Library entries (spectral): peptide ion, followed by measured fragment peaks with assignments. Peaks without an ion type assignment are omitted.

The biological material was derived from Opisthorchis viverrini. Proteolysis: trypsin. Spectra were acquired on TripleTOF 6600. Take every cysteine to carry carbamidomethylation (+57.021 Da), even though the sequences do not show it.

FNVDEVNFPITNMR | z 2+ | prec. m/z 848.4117
120.08 203 imm. F
245.09 190 b2-17
262.13 570 b2
344.15 231 VDE internal
420.22 190 y3
459.19 190 b4-17
476.23 183 b4
587.25 190 b5-18
605.26 380 b5
659.30 239 y11-18^2
704.33 238 b6
731.37 962 y6
878.45 570 y7
965.43 501 b8
992.50 999 y8
1091.57 618 y9
1318.58 191 y11-17
1335.63 475 y11
1434.71 455 y12
Confidence: secure, 99%